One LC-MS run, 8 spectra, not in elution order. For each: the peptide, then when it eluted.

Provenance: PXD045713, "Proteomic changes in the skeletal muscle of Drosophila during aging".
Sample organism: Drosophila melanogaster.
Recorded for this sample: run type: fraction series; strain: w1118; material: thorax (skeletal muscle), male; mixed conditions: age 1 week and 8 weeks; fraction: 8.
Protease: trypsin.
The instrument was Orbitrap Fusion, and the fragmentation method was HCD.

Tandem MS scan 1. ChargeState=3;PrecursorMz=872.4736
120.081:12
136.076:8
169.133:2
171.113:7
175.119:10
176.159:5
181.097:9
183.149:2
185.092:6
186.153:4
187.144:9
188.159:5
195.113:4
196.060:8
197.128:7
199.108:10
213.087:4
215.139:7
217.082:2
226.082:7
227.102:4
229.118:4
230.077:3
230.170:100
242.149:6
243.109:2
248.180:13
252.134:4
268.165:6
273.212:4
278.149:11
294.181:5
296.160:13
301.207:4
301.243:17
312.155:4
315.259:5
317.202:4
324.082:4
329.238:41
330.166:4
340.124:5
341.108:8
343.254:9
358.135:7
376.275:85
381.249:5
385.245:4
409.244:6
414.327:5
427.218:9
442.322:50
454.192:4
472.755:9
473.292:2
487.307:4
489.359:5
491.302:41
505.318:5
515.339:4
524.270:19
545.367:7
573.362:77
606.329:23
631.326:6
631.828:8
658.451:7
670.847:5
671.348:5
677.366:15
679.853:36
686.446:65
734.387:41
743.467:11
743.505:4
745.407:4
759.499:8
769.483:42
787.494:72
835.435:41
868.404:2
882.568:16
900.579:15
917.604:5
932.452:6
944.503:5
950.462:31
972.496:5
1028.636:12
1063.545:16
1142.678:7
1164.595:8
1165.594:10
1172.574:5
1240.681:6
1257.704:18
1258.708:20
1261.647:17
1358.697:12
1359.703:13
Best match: (tmt)-VLMLTLQNDPPTLDTGADDK(tmt) (0.99)
Identified fragments: 376.275 is y1, 491.302 is y2, 606.329 is y3, 677.366 is y4, 734.387 is y5, 835.435 is y6, 950.462 is y7, 1063.545 is y8, 1164.595 is y9, 1261.647 is y10, 631.326 is y10^2, 1358.697 is y11, 679.853 is y11^2, 329.238 is b1, 442.322 is b2, 573.362 is b3, 686.446 is b4, 787.494 is b5, 900.579 is b6, 1028.636 is b7, 1142.678 is b8, 1257.704 is b9, 473.292 is y2-H2O, 932.452 is y7-H2O, 670.847 is y11-H2O^2, 769.483 is b5-H2O, 882.568 is b6-H2O, 1240.681 is b9-NH3, 301.243 is a1, 414.327 is a2, 545.367 is a3, 658.451 is a4, 759.499 is a5, 171.113 is int PT-CO, 181.097 is int PT-H2O, 185.092 is int DP-CO, 187.144 is int LT-CO, 195.113 is int PP, 197.128 is int LT-H2O, 199.108 is int PT, 213.087 is int DP, 215.139 is int LT, 217.082 is int DT, 229.118 is int LD, 230.077 is int ND, 242.149 is int LQ, 243.109 is int QN, 278.149 is int PPT-H2O, 296.160 is int PPT, 312.155 is int TLD-H2O, 330.166 is int TLD, 358.135 is int QND, 409.244 is int PPTL, 427.218 is int PTLD, 524.270 is int PPTLD, 230.170 is intact tag, 631.828 is y10^2 iso1, 671.348 is y11-H2O^2 iso1, 1165.594 is y9 iso1, 1258.708 is b9 iso1, 1359.703 is y11 iso1
Eluted at 115.2 min

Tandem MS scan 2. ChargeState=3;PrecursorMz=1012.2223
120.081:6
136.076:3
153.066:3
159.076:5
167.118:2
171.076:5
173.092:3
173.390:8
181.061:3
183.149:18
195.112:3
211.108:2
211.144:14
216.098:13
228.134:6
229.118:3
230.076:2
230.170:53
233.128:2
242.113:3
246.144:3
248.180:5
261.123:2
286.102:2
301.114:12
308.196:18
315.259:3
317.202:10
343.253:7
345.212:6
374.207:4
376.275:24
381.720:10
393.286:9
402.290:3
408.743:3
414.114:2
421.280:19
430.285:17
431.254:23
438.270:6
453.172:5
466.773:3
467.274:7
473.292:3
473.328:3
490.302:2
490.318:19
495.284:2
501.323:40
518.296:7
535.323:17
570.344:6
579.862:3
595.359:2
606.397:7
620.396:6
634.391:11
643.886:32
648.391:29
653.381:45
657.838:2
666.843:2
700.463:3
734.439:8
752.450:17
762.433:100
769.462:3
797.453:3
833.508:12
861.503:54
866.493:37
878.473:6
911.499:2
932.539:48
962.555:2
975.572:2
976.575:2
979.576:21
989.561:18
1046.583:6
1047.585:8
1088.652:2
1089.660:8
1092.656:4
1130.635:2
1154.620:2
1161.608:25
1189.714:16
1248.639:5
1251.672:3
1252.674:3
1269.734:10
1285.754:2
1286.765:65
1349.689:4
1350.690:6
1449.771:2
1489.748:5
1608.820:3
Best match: (tmt)-SLAFNVAGGDSTASQLPPIINVYNK(tmt) (0.99)
Identified fragments: 376.275 is y1, 490.318 is y2, 653.381 is y3, 752.450 is y4, 866.493 is y5, 979.576 is y6, 1092.656 is y7, 1189.714 is y8, 595.359 is y8^2, 1286.765 is y9, 643.886 is y9^2, 317.202 is b1, 430.285 is b2, 501.323 is b3, 648.391 is b4, 762.433 is b5, 861.503 is b6, 932.539 is b7, 989.561 is b8, 1046.583 is b9, 1161.608 is b10, 1248.639 is b11, 1349.689 is b12, 473.292 is y2-NH3, 734.439 is y4-H2O, 962.555 is y6-NH3, 1269.734 is y9-NH3, 1489.748 is b14-H2O, 402.290 is a2, 473.328 is a3, 620.396 is a4, 833.508 is a6, 159.076 is int AS, 167.118 is int PP-CO, 173.092 is int TA, 183.149 is int LP-CO, 195.112 is int PP, 211.144 is int LP, 216.098 is int SQ, 228.134 is int IN, 230.076 is int GGD, 301.114 is int AGGD, 308.196 is int LPP, 421.280 is int LPPI, 438.270 is int PIIN, 535.323 is int PPIIN, 634.391 is int PPIINV, 120.081 is imm. F, 136.076 is imm. Y, 230.170 is intact tag, 1350.690 is b12 iso1
Eluted at 126.1 min

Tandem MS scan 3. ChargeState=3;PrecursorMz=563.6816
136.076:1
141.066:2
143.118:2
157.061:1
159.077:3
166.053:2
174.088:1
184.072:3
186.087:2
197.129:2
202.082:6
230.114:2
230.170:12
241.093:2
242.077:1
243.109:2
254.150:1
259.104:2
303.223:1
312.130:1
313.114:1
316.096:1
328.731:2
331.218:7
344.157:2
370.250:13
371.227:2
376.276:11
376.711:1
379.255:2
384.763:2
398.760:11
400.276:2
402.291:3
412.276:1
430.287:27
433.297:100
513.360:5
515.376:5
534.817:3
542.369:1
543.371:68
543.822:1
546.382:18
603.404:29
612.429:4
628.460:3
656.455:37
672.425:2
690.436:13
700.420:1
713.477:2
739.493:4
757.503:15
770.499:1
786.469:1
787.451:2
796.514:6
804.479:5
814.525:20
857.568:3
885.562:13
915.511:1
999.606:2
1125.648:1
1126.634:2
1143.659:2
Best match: (tmt)-TVIITGANSGIGK(tmt) (0.99)
Identified fragments: 376.276 is y1, 433.297 is y2, 546.382 is y3, 603.404 is y4, 690.436 is y5, 804.479 is y6, 331.218 is b1, 430.287 is b2, 543.371 is b3, 656.455 is b4, 757.503 is b5, 814.525 is b6, 885.562 is b7, 999.606 is b8, 1143.659 is b10, 672.425 is y5-H2O, 786.469 is y6-H2O, 787.451 is y6-NH3, 915.511 is y8-NH3, 412.276 is b2-H2O, 739.493 is b5-H2O, 796.514 is b6-H2O, 1125.648 is b10-H2O, 1126.634 is b10-NH3, 303.223 is a1, 402.291 is a2, 515.376 is a3, 628.460 is a4, 857.568 is a7, 141.066 is int TG-H2O, 159.077 is int TG, 174.088 is int NS-CO, 184.072 is int NS-H2O, 186.087 is int AN, 202.082 is int NS, 230.114 is int TGA, 241.093 is int NSG-H2O, 243.109 is int GAN, 259.104 is int NSG, 344.157 is int TGAN, 230.170 is intact tag
Eluted at 67.6 min

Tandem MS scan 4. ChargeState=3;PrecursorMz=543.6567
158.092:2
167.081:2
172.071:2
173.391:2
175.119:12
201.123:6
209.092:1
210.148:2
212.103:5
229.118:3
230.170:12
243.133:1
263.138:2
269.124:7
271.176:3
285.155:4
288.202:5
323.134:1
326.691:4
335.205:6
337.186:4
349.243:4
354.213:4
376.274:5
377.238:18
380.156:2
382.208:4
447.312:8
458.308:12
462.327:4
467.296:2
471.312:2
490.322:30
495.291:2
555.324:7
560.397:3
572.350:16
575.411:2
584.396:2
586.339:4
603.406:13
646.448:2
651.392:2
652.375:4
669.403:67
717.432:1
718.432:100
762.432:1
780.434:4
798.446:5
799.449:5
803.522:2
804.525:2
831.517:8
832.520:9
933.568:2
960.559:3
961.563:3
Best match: (tmt)-FLIDIEPNGLLR (0.99)
Identified fragments: 175.119 is y1, 288.202 is y2, 458.308 is y4, 572.350 is y5, 669.403 is y6, 335.205 is y6^2, 798.446 is y7, 377.238 is b1, 490.322 is b2, 603.406 is b3, 718.432 is b4, 831.517 is b5, 960.559 is b6, 158.092 is y1-NH3, 271.176 is y2-NH3, 555.324 is y5-NH3, 652.375 is y6-NH3, 326.691 is y6-NH3^2, 780.434 is y7-H2O, 349.243 is a1, 462.327 is a2, 575.411 is a3, 803.522 is a5, 172.071 is int NG, 201.123 is int ID-CO, 212.103 is int PN, 229.118 is int ID, 243.133 is int IE, 269.124 is int PNG, 285.155 is int NGL, 382.208 is int PNGL, 495.291 is int PNGLL, 230.170 is intact tag, 799.449 is y7 iso1, 961.563 is b6 iso1
Eluted at 131.7 min

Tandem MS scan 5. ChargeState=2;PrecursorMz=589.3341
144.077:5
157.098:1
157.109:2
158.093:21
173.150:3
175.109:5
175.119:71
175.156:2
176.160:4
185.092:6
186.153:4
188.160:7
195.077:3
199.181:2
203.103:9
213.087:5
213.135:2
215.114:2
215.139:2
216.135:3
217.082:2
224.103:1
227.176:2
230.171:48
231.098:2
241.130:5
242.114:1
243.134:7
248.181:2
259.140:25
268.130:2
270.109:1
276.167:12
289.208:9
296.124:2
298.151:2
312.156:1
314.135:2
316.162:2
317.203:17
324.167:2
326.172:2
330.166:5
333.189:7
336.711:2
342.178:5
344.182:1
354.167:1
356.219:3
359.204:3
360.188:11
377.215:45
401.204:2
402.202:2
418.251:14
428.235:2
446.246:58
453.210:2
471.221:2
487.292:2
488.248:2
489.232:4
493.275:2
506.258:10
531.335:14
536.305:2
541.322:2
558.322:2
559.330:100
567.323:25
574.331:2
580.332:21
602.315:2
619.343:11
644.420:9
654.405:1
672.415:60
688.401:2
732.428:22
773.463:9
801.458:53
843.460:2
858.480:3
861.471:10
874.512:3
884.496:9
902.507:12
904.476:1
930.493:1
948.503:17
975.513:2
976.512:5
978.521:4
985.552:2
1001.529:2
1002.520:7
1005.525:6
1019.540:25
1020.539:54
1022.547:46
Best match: (tmt)-SELIETTR (0.99)
Identified fragments: 175.119 is y1, 276.167 is y2, 377.215 is y3, 506.258 is y4, 619.343 is y5, 732.428 is y6, 861.471 is y7, 317.203 is b1, 446.246 is b2, 559.330 is b3, 672.415 is b4, 801.458 is b5, 902.507 is b6, 157.109 is y1-H2O, 158.093 is y1-NH3, 259.140 is y2-NH3, 359.204 is y3-H2O, 360.188 is y3-NH3, 488.248 is y4-H2O, 489.232 is y4-NH3, 602.315 is y5-NH3, 843.460 is y7-H2O, 428.235 is b2-H2O, 541.322 is b3-H2O, 654.405 is b4-H2O, 884.496 is b6-H2O, 985.552 is b7-H2O, 289.208 is a1, 418.251 is a2, 531.335 is a3, 644.420 is a4, 773.463 is a5, 874.512 is a6, 580.332 is precursor-H2O^2, 175.109 is int TT-CO, 185.092 is int TT-H2O, 199.181 is int LI-CO, 203.103 is int TT, 213.087 is int ET-H2O, 215.139 is int EL-CO, 227.176 is int LI, 231.098 is int ET, 243.134 is int EL, 326.172 is int IET-H2O, 344.182 is int IET, 356.219 is int ELI, 230.171 is intact tag
Eluted at 36.9 min

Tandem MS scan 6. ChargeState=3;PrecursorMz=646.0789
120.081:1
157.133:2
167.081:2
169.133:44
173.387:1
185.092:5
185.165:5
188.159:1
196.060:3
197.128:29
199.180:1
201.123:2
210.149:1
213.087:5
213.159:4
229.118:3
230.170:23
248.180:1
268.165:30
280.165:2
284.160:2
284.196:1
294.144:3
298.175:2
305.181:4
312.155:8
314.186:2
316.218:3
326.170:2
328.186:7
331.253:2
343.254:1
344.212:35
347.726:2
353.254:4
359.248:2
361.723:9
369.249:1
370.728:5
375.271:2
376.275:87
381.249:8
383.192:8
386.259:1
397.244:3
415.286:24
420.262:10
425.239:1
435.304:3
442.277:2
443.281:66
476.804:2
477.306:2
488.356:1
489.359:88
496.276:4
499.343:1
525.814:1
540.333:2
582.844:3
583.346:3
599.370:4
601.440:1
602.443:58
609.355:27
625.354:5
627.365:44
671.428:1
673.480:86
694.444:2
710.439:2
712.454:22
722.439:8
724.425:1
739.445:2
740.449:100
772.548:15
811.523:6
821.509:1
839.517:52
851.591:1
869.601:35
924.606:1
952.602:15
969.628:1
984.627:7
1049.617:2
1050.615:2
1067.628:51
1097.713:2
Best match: (tmt)-NVPSLVLDPVALIK(tmt) (0.99)
Identified fragments: 376.275 is y1, 489.359 is y2, 602.443 is y3, 673.480 is y4, 772.548 is y5, 869.601 is y6, 435.304 is y6^2, 984.627 is y7, 1097.713 is y8, 344.212 is b1, 443.281 is b2, 540.333 is b3, 627.365 is b4, 740.449 is b5, 839.517 is b6, 952.602 is b7, 1067.628 is b8, 359.248 is y1-NH3, 609.355 is b4-H2O, 722.439 is b5-H2O, 821.509 is b6-H2O, 1049.617 is b8-H2O, 316.218 is a1, 415.286 is a2, 599.370 is a4, 712.454 is a5, 811.523 is a6, 924.606 is a7, 167.081 is int PS-H2O, 169.133 is int VP-CO, 185.092 is int PS, 185.165 is int LV-CO, 197.128 is int VP, 201.123 is int SL, 213.087 is int DP, 213.159 is int LV, 229.118 is int LD, 268.165 is int PVA, 280.165 is int PSL-H2O, 284.160 is int VPS, 284.196 is int VAL, 298.175 is int PSL, 312.155 is int DPV, 326.170 is int LDP, 328.186 is int VLD, 381.249 is int PVAL, 383.192 is int DPVA, 397.244 is int VPSL, 425.239 is int VLDP, 625.354 is int PSLVLD, 230.170 is intact tag
Eluted at 141.7 min

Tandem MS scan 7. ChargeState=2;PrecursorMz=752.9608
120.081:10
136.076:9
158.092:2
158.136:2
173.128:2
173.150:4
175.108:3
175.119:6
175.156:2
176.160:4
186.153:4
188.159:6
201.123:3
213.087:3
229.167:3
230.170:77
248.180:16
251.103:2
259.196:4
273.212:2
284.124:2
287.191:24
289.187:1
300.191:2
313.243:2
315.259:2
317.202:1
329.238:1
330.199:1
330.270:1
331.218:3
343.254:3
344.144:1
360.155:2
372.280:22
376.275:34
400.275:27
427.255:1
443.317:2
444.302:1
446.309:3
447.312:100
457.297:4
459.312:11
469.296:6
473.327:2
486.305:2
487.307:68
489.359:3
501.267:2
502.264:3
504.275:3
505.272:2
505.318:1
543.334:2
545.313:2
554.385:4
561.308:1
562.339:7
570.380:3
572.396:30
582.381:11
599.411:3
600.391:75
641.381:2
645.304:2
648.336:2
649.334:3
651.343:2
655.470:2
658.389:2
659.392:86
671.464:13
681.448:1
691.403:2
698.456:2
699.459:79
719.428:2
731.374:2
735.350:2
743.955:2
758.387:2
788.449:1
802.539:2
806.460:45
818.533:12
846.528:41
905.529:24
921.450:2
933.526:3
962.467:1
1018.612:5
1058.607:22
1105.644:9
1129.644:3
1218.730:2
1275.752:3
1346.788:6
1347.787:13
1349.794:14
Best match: (tmt)-GLSIVFPDAK(tmt) (0.99)
Identified fragments: 376.275 is y1, 447.312 is y2, 562.339 is y3, 659.392 is y4, 806.460 is y5, 905.529 is y6, 1018.612 is y7, 1105.644 is y8, 1218.730 is y9, 287.191 is b1, 400.275 is b2, 487.307 is b3, 600.391 is b4, 699.459 is b5, 846.528 is b6, 1058.607 is b8, 1129.644 is b9, 545.313 is y3-NH3, 641.381 is y4-H2O, 788.449 is y5-H2O, 469.296 is b3-H2O, 582.381 is b4-H2O, 681.448 is b5-H2O, 259.196 is a1, 372.280 is a2, 459.312 is a3, 572.396 is a4, 671.464 is a5, 818.533 is a6, 743.955 is precursor-H2O^2, 173.128 is int LS-CO, 201.123 is int LS, 213.087 is int PD, 284.124 is int PDA, 300.191 is int SIV, 360.155 is int FPD, 120.081 is imm. F, 230.170 is intact tag
Eluted at 101.8 min

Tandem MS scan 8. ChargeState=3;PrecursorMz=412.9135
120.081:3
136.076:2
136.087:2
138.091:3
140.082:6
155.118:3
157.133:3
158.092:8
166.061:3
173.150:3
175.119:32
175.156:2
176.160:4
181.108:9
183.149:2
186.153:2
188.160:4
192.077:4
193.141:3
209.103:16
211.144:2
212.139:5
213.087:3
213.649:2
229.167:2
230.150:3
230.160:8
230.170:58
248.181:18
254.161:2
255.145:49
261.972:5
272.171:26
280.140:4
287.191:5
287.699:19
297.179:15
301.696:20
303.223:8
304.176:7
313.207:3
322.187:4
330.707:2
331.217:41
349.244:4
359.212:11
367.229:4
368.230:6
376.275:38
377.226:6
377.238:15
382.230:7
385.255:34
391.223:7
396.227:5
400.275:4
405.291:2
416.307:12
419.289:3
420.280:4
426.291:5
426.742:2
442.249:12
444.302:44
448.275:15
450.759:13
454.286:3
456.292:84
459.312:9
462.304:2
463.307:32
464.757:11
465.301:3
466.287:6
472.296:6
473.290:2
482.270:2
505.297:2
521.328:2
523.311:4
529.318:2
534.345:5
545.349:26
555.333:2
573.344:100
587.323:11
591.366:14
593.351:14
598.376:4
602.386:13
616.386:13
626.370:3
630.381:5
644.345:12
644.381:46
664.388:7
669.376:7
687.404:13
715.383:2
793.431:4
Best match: (tmt)-TLEAHALPR (0.99)
Identified fragments: 175.119 is y1, 272.171 is y2, 385.255 is y3, 456.292 is y4, 593.351 is y5, 297.179 is y5^2, 664.388 is y6, 793.431 is y7, 331.217 is b1, 444.302 is b2, 573.344 is b3, 644.381 is b4, 391.223 is b5^2, 426.742 is b6^2, 158.092 is y1-NH3, 254.161 is y2-H2O, 255.145 is y2-NH3, 368.230 is y3-NH3, 426.291 is b2-H2O, 555.333 is b3-H2O, 626.370 is b4-H2O, 303.223 is a1, 416.307 is a2, 545.349 is a3, 616.386 is a4, 181.108 is int AH-CO, 183.149 is int LP-CO, 209.103 is int AH, 211.144 is int LP, 280.140 is int AHA, 322.187 is int HAL, 230.170 is intact tag
Eluted at 33.7 min